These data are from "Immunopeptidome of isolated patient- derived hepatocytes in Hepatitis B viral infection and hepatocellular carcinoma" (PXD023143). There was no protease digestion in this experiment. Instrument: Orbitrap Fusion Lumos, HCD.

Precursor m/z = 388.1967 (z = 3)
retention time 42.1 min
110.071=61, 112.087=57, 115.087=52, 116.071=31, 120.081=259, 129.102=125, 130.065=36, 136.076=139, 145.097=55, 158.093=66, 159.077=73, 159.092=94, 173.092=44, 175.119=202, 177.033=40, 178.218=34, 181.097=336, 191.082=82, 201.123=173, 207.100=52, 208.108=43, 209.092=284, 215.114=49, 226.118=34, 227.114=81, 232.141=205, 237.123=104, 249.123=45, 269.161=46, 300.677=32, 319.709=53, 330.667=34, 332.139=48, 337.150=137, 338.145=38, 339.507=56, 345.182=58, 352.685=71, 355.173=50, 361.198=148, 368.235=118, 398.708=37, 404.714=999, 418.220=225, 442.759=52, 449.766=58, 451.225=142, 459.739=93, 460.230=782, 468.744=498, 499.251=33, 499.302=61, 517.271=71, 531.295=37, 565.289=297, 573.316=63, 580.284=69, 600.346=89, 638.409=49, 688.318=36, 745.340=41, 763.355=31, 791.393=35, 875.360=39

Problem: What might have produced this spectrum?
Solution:
1. EPQSRFWGR (prob. 99%)

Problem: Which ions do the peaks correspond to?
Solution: [(112.09, "R-NH3 immonium"), (120.08, "F immonium"), (158.09, "y1-NH3"), (159.09, "W immonium"), (175.12, "y1"), (209.09, "b2-H2O"), (215.11, "y2-NH3"), (226.12, "PQ internal"), (232.14, "y2"), (337.15, "b3-H2O"), (345.18, "y8 3+"), (352.69, "y5-NH3 2+"), (361.20, "y5 2+"), (404.71, "y6 2+"), (418.22, "y3"), (459.74, "y7-H2O 2+"), (460.23, "y7-NH3 2+"), (468.74, "y7 2+"), (517.27, "y8 2+"), (565.29, "y4"), (580.28, "b5-H2O"), (791.39, "y6-NH3")]